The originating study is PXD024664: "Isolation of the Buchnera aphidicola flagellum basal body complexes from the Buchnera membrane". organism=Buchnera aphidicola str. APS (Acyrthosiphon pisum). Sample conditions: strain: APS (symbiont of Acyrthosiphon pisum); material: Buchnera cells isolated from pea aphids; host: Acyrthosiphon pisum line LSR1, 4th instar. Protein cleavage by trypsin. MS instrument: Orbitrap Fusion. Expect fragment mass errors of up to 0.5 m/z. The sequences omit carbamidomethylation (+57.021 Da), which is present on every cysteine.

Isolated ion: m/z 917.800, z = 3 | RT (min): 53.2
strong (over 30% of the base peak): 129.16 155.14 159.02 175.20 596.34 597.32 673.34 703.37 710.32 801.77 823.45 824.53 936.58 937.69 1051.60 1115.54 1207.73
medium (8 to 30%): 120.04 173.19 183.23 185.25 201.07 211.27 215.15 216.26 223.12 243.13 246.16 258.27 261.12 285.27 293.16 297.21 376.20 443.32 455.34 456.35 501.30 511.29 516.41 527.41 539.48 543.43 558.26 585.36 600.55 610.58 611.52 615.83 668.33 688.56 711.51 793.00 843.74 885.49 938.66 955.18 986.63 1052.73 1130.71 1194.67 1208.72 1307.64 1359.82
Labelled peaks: {"y1 +R": 175.20, "y5": 596.34, "y6 +N": 710.32, "y7 +I": 823.45, "y8 +I": 936.58, "y9 +D": 1051.60, "y11 +GV": 1207.73, "y12++ +Q": 668.33, "b6": 673.34, "b8 +LV": 885.49, "b8++": 443.32, "b9 +T": 986.63, "b10 +E": 1115.54, "b10++": 558.26, "b12 +LM": 1359.82, "b15++ +GQG": 801.77, "b2-NH3 or b4-H2O++": 243.13, "y6 M+1": 711.51, "y9 M+1": 1052.73, "y11 M+1": 1208.72}
Sequences that fit:
1. KMDQGILVTELMGQGVDIINGNYSR - 99%
Mods: none | Backbone bonds with an ion: 14 of 24 | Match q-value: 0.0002 | Protein match: Metalloprotease PmbA homolog (pmbA, P57191) | Protein positions: 362-386 | Measured neutral mass: 2750.378 Da